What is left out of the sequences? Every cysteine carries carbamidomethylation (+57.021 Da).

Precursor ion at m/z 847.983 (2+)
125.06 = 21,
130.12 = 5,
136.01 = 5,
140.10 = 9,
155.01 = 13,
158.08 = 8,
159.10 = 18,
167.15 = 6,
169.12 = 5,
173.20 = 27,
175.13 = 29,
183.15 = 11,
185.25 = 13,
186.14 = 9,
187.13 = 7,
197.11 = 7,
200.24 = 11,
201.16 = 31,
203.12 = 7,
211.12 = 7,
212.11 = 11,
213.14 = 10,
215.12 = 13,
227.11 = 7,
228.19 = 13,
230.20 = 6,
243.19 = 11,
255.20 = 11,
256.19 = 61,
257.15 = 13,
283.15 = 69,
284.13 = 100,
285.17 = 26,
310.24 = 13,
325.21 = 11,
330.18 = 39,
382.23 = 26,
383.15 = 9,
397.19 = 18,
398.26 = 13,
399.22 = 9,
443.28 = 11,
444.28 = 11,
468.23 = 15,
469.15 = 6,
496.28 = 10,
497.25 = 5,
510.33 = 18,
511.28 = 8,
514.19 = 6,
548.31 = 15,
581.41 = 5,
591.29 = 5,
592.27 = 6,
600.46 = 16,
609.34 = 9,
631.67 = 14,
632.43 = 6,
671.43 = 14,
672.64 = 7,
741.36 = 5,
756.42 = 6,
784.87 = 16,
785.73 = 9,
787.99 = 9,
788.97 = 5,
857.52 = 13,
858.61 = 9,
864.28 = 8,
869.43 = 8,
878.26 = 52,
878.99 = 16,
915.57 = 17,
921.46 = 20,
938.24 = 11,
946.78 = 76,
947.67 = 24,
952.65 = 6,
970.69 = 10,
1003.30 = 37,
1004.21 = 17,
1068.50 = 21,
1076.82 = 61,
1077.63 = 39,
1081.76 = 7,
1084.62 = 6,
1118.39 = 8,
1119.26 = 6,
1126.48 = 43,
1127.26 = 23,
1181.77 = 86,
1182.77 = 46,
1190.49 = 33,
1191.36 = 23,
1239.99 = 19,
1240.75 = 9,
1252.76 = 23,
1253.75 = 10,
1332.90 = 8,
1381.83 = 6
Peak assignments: y11 = 1181.77 | y2-18 = 256.19 | y11 isotope = 1182.77 | b3 = 330.18 | b2 = 201.16 | y1 = 175.13 | a2 = 173.20 | y12 = 1252.76 | immonium W = 159.10 | y6 = 600.46 | y7 = 671.43 | y8 = 857.52 | b2-18 = 183.15 | b4 = 443.28 | y4 = 444.28 | b5-18 = 496.28 | y9 = 970.69 | y12 isotope = 1253.75 | y8 isotope = 858.61 | y1-17 = 158.08 | b5 = 514.19 | y10 = 1084.62 | y9-18 = 952.65 | y11(2+) = 591.29
Possible sequences: {"SLEIAPNLWAGVGLVR": "firm, 99%"}
Modifications: none
Elemental formula: C78H127N21O21
Matched intensity: 28%
Neutral mass: 1693.951 Da
Residues the ladder does not order: S1-L2, G11-V12, G13-V15

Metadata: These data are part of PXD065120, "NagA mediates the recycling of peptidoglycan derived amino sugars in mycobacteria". The sample was prepared from Mycolicibacterium smegmatis. Conditions of this sample: material: whole cells; medium: Middlebrook 7H9; time: mid-exponential phase (OD600 0.8); genotype: wild type. Protein digestion was performed with trypsin. For these measurements the instrument was Orbitrap Fusion. MS2 resolution: low (0.5 m/z tolerance).